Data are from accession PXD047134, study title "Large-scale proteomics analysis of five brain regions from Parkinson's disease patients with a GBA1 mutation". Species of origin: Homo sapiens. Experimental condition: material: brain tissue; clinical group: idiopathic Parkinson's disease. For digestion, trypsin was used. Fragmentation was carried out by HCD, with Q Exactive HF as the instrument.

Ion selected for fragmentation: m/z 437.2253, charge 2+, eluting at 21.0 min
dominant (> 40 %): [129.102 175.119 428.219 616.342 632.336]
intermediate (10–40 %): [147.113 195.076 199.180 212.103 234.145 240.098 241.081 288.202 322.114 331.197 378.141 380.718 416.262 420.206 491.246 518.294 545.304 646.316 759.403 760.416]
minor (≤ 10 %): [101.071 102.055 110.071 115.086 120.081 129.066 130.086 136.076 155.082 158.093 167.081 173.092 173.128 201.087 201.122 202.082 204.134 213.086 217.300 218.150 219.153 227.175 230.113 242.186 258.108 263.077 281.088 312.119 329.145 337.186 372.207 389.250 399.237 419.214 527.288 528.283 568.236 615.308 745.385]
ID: QEAEQLR
ID confidence: 0.99
PTMs: none; Monoisotopic mass: 872.4352 Da; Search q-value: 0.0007; Precursor neutral mass: 872.436 Da; Order not fixed by the main ion series: none
Marked peaks: a1 at 101.071, immonium E at 102.055, y1-17 at 158.093, y1 at 175.119, a2 at 230.113, b2-18 at 240.098, b2-17 at 241.081, b2 at 258.108, y2 at 288.202, b3-17 at 312.119, b3 at 329.145, y3-17 at 399.237, y3 at 416.262, prec-18^2 at 428.219, y4-18 at 527.288, y4 at 545.304, b5-18 at 568.236, y5 at 616.342, y6 at 745.385